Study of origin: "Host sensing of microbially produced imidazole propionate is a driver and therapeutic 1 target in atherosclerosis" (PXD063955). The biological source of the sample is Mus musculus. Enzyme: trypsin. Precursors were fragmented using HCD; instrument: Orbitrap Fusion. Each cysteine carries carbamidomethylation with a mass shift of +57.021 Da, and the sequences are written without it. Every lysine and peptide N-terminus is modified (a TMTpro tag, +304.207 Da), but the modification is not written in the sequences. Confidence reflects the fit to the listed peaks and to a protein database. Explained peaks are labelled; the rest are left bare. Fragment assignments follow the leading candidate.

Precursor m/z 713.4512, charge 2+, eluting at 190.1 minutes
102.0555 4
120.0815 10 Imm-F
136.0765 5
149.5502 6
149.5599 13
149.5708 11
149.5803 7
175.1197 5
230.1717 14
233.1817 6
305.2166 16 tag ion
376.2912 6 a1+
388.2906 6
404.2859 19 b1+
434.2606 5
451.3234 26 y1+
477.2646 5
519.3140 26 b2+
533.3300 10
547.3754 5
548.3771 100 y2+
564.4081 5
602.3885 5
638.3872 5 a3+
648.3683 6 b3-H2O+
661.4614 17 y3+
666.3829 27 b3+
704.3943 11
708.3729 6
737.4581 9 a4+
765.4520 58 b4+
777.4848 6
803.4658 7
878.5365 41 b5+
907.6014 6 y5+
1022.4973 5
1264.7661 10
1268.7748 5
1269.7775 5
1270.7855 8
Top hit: VDFVIPK, probability 99%
Error: -0.7 ppm
Matched intensity: 68%
Bonds covered: 6 of 6
Protein match: Cold shock domain-containing protein E1 (Csde1, Q91W50)
Taxon: Mus musculus
Residues the ladder does not order: none